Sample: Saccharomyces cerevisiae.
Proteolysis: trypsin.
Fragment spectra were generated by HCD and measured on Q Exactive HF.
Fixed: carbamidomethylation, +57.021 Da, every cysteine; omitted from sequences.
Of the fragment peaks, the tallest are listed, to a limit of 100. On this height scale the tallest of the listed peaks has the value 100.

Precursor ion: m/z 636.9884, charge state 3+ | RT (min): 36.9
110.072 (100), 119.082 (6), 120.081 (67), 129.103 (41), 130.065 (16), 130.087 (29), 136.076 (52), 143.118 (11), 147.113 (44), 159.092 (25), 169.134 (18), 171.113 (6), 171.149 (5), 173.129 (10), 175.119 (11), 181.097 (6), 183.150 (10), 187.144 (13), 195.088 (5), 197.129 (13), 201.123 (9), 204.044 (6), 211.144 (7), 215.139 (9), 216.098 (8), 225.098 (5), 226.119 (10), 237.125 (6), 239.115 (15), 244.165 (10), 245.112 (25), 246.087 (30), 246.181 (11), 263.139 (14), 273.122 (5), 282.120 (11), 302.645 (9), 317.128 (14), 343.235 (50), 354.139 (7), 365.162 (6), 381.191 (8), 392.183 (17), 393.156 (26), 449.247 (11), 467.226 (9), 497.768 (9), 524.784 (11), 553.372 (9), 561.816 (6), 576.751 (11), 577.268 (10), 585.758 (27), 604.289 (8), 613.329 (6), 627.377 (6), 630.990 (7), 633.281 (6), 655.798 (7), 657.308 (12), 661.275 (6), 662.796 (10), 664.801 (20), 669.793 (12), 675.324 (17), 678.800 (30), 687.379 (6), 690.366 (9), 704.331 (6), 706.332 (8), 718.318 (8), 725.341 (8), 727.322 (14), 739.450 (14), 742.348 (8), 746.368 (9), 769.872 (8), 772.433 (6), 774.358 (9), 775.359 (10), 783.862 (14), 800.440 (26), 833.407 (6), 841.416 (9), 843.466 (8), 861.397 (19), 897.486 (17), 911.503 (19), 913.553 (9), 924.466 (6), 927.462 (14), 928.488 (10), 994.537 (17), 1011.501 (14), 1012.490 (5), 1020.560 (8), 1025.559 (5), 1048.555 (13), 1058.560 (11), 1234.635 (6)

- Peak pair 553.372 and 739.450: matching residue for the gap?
  The spacing of 186.078 matches tryptophan (W), whose residue mass is 186.079.

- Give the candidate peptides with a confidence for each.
  HTDLHAWHGDWPLPVK (99%)

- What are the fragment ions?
  110.07 imm. H, 129.10 y1-H2O, 130.09 y1-NH3, 147.11 y1, 159.09 imm. W, 239.12 b2, 246.18 y2, 302.65 b5++, 343.24 y3, 354.14 b3, 467.23 b4, 524.78 y9++, 553.37 y5, 576.75 b10-H2O++, 585.76 b10++, 604.29 b5, 630.99 precursor-H2O+++, 657.31 b6-H2O, 669.79 b11-H2O++, 675.32 b6, 678.80 b11++, 718.32 b12-H2O++, 727.32 b12++, 739.45 y6, 783.86 b13++, 833.41 a7, 861.40 b7, 911.50 y8, 1048.56 y9, 1234.64 y10